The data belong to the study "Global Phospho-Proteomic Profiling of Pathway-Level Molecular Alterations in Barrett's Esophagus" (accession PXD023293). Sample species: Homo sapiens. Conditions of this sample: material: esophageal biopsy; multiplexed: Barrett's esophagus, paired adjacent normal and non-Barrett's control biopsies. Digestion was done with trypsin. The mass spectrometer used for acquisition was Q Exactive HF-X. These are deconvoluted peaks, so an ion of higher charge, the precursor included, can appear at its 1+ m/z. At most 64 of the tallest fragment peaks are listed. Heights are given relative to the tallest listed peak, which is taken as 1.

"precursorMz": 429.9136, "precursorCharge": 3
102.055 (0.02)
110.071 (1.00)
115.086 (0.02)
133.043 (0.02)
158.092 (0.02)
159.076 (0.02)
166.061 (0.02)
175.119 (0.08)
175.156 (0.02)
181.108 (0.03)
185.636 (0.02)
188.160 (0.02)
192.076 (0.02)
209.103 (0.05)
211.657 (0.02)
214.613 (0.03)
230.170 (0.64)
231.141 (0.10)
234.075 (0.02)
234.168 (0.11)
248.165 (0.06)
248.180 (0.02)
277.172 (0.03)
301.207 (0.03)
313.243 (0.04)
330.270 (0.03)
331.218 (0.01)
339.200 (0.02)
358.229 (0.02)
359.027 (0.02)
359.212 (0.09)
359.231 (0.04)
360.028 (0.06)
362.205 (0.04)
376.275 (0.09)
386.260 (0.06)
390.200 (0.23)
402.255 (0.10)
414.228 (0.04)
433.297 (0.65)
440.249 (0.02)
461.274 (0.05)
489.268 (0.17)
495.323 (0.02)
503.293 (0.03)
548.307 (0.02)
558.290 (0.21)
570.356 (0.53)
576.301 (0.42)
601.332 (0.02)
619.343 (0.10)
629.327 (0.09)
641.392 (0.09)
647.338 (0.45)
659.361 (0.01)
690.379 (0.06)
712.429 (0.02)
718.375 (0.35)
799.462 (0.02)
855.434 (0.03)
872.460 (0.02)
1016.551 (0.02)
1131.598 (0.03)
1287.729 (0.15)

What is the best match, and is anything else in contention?
[+229.1629]-C[+57.0215]VSAAHK[+229.1629]G, probability 99%

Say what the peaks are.
110.071	immonium H
133.043	immonium C(cam)
159.076	internal SA
181.108	internal AH-CO
209.103	internal AH
230.170	cleaved tag
362.205	a1
390.200	b1
433.297	y2
461.274	a2
489.268	b2
495.323	internal HK[+229.1629]
548.307	a3
558.290	b3-H2O
570.356	y3
576.301	b3
619.343	a4
629.327	b4-H2O
641.392	y4
647.338	b4
690.379	a5
712.429	y5
718.375	b5
799.462	y6
855.434	b6
1287.729	prec

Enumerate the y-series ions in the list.
y2, y3, y4, y5 and y6.